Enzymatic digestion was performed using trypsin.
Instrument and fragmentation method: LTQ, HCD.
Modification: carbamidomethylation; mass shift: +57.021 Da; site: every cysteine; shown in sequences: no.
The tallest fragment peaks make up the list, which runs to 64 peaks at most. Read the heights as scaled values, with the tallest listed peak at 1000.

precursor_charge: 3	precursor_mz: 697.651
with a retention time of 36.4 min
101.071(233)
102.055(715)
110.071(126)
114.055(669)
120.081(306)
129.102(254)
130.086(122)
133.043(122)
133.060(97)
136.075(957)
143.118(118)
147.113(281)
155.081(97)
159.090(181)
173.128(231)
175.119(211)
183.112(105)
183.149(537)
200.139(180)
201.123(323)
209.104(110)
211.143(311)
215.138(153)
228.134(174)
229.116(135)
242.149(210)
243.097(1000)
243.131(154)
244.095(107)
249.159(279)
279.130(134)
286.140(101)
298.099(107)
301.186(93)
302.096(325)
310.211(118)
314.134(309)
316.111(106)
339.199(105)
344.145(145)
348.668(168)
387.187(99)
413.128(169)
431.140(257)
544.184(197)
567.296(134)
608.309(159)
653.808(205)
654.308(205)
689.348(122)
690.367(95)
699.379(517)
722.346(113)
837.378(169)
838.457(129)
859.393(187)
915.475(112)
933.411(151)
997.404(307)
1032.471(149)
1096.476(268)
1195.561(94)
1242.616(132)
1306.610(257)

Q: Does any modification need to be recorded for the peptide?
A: Yes, as follows: acetylation on the N-terminus and oxidation on M17.

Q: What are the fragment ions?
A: 147.113 is y1, 608.309 is y6, 722.346 is y7, 837.378 is y8, 997.404 is y9, 1096.476 is y10, 1306.610 is y12, 653.808 is y12²⁺, 114.055 is b1, 243.097 is b2, 314.134 is b3, 544.184 is b5, 129.102 is y1-H2O, 130.086 is y1-NH3, 933.411 is y9-CH4SO, 1032.471 is y10-CH4SO, 1242.616 is y12-CH4SO, 286.140 is a3, 302.096 is ADD internal, 310.211 is PIV internal, 316.111 is EAD internal, 339.199 is IQP internal, 344.145 is DDI internal, 431.140 is EADD internal, 101.071 is imm Q, 102.055 is imm E, 133.043 is imm C(cam), 654.308 is y12²⁺+i

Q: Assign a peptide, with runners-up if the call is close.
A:
* (ac)-AEADDIQPIVCDNGTGM(ox)VK	99%